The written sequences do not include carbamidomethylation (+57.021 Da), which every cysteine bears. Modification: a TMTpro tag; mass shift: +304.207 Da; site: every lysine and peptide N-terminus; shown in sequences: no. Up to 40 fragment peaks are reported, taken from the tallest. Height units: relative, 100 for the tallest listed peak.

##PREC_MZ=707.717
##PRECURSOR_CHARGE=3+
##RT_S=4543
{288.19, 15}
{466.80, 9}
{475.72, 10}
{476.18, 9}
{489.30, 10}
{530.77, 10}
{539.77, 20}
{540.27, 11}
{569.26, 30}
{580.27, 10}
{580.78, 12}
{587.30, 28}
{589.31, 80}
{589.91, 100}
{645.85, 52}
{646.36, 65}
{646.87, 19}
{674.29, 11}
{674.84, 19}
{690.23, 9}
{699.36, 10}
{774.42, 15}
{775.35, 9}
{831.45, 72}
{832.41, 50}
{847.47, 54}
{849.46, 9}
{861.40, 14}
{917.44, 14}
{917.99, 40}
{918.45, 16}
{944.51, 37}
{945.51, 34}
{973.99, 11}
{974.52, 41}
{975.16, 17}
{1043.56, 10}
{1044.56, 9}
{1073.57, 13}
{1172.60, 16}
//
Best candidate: ALSGTDTQVLGDEEILR, probability 0.90
PTMs: only the fixed ones
Theoretical neutral mass: 2120.1286 Da
Matched intensity: 46%
Backbone bonds with an ion: 9 of 16
Species: Streptomyces formicae
Observed mass: 2120.129 Da
Residues the ladder does not order: A1-L2, S3-D6, T7-Q8, D12-E14
Ions assigned: 288.19 is y2; 489.30 is b2; 530.77 is b8-H2O^2+; 539.77 is b8^2+; 580.27 is b9-H2O^2+; 589.31 is b9^2+; 646.36 is b10^2+; 674.84 is b11^2+; 774.42 is y6; 775.35 is y6 isotope; 831.45 is y7; 832.41 is y7 isotope; 849.46 is b6; 861.40 is b14^2+; 917.44 is b15^2+; 944.51 is y8; 973.99 is b16^2+; 1043.56 is y9

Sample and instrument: The biological source of the sample is Streptomyces formicae. Sample details: material: whole-cell biomass; medium: SFM agar; time: 5 days growth. The digesting enzyme was trypsin. Tandem mass spectra were obtained on Orbitrap Eclipse by means of CID fragmentation. Expect fragment mass errors of up to 0.5 m/z.